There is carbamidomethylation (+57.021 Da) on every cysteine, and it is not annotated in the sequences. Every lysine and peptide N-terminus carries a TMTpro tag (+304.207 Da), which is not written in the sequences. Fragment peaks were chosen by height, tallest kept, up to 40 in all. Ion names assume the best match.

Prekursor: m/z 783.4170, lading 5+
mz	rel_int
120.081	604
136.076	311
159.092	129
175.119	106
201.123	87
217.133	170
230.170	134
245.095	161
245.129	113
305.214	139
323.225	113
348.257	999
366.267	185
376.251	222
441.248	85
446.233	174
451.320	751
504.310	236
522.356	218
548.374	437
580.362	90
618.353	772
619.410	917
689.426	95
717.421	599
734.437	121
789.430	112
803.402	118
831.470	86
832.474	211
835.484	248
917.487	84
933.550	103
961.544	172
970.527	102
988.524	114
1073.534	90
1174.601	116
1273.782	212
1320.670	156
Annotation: 451.32 y1 +K, 522.36 y2 +A, 619.41 y3 +P, 734.44 y4 +D, 835.48 y5 +T, 376.25 b1 +A, 504.31 b2 +Q, 618.35 b3 +N, 717.42 b4 +V, 961.54 b6 +PF, 348.26 a1, 689.43 a4, 933.55 a6, 201.12 internal VT, 217.13 internal PF-CO, 245.13 internal PF, 441.25 internal VPFP, 120.08 immonium F, 305.21 tag ion
ID: AQNVPFPVSTLVEFVIAATDCTGQEVTDPAK
Reliability: probable, 90%
Theoretical neutral mass: 3912.0476 Da
Mass error: +0.3 ppm
Explained intensity: 67%
Cleavages seen: 10 of 30
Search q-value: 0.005
Protein's organism: Rattus norvegicus
Measured neutral mass: 3912.049 Da

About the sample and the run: The sample analysed here came from Rattus norvegicus. Hippocampus homogenized in 8 M urea/HEPES by sonication, reduced with TCEP, alkylated with iodoacetamide, trypsin digested; TMTpro labelled, fractionated, phosphopeptides enriched for phospho runs; analysed on Q Exactive HF. Sample details: material: hippocampus; time: young adult (8 weeks old at start); tmt mix: ethanol gavage and water gavage rats; fraction: 17. Digestion protease: trypsin. Spectra from Q Exactive HF.